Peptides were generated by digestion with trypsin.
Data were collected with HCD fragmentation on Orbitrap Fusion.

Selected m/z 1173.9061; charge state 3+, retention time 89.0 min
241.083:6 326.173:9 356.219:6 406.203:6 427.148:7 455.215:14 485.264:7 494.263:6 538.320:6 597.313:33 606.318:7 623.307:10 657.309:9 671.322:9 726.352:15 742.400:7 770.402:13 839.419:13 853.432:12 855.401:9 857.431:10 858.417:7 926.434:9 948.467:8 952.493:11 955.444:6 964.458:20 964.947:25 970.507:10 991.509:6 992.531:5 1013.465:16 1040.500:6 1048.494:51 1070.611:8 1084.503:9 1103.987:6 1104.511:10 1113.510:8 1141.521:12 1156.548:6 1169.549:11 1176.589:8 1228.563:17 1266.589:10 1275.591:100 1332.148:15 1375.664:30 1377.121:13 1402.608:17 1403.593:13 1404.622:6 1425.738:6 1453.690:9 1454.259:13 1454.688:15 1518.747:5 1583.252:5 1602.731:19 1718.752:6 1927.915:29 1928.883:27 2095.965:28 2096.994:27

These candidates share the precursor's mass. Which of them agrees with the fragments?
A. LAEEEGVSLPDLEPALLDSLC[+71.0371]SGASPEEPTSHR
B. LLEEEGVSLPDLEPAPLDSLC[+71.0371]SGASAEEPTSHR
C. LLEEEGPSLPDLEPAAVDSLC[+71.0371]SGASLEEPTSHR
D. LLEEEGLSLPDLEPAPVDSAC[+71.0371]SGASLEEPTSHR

Best fit: B

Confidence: good, 90%
Marked peaks:
1275.59 y24^2
1048.49 y20^2
597.31 y5
1375.66 y26^2
1927.92 y18
2095.97 y20
964.46 y18^2
1602.73 y15
1228.56 y12
1402.61 y13
1013.47 y9
1332.15 y25^2
726.35 y6
455.22 y8-NH3^2
839.42 b8-H2O
770.40 b7
1141.52 y11
1169.55 y22^2
952.49 b9-H2O
970.51 b9
1104.51 y21-NH3^2
857.43 b8
623.31 internal-PDLEPA
1266.59 y24-H2O^2
1453.69 y28^2
926.43 y8
1084.50 y10
855.40 y7
326.17 internal-LPD
671.32 b6
485.26 b4
742.40 a7
494.26 internal-PAPLD
955.44 y18-H2O^2
1103.99 y21-H2O^2
356.22 b3